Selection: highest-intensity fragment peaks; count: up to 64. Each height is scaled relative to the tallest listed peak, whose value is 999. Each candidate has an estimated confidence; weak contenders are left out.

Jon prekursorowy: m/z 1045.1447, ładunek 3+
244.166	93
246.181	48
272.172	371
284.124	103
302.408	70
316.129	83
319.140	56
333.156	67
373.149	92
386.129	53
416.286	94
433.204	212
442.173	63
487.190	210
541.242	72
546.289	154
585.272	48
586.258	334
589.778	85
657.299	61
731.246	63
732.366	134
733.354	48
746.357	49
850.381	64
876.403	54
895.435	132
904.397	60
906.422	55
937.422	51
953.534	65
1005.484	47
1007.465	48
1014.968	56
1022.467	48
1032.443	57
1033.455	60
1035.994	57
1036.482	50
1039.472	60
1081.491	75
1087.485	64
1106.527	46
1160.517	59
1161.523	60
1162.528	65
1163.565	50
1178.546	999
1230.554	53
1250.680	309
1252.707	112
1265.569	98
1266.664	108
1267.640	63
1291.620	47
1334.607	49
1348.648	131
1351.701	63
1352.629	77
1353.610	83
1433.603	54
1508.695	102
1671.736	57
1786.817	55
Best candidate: QGFGNVATNTDGK(cm)NYC(cam)GLPGEYWLGNDK
Conf.: moderate, 70%
Not ruled out: none
Ion assignments:
* 284.12 = internal PGE
* 316.13 = b3-NH3
* 319.14 = internal FGN
* 333.16 = b3
* 373.15 = b4-NH3
* 433.20 = y4
* 487.19 = b5-NH3
* 541.24 = y9++
* 546.29 = y5
* 585.27 = b6-H2O
* 586.26 = b6-NH3
* 589.78 = y10++
* 657.30 = b7-NH3
* 732.37 = y6
* 895.44 = y7
* 1007.47 = y8-NH3
* 1014.97 = y17++
* 1039.47 = p-NH3+++
* 1081.49 = y9
* 1087.49 = b11-H2O
* 1160.52 = y10-H2O
* 1161.52 = y10-NH3
* 1162.53 = b12
* 1178.55 = y10
* 1230.55 = y21++
* 1291.62 = y11
* 1348.65 = y12
* 1508.70 = y13
* 1671.74 = y14

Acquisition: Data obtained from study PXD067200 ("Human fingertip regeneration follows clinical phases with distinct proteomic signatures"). The sample was prepared from Homo sapiens. Recorded for this sample: material: wound fluid; clinical group: fingertip amputation wound; treatment: silicone finger cap. Digestion of the proteins employed trypsin. What were the spectra measured on? Q Exactive HF.